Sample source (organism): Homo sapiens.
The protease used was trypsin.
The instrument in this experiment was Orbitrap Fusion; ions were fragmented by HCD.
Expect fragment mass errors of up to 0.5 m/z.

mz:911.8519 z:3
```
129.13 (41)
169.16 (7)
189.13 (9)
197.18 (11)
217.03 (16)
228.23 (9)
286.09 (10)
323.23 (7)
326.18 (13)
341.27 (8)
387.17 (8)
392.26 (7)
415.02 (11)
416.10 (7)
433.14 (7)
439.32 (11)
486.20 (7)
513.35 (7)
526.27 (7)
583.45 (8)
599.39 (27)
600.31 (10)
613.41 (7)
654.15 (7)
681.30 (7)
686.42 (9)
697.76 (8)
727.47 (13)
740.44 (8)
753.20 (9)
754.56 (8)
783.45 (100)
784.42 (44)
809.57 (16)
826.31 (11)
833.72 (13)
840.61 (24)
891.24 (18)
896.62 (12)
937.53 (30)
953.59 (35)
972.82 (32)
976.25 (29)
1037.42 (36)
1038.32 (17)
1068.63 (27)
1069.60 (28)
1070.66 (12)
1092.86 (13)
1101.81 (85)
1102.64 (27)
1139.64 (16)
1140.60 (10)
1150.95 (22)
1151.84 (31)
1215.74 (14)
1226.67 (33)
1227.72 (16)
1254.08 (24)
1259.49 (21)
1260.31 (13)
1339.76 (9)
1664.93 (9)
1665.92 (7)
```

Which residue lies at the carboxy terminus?
K, that is, lysine.

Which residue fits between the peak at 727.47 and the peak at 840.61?
A difference of 113.14 is observed; it matches leucine or isoleucine (L/I), residue mass 113.08.

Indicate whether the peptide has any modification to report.
Negative.

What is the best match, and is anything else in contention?
KVLGDTLLTKPVEISADGLPSPNQLK
Confidence: 99%

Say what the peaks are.
- 599.39: y5+
- 686.42: y6+
- 783.45: y7+
- 392.26: y7++
- 896.62: y8+
- 953.59: y9+
- 1068.63: y10+
- 1139.64: y11+
- 1226.67: y12+
- 1339.76: y13+
- 1664.93: y16+
- 1254.08: y24++
- 228.23: b2+
- 341.27: b3+
- 513.35: b5+
- 727.47: b7+
- 840.61: b8+
- 1069.60: b10+
- 697.76: b13++
- 754.56: b14++
- 833.72: b16++
- 891.24: b17++
- 976.25: b19++
- 129.13: y1-H2O+
- 323.23: b3-H2O+
- 600.31: y5+ isotope
- 1070.66: b10+ isotope
- 1140.60: y11+ isotope
- 1227.72: y12+ isotope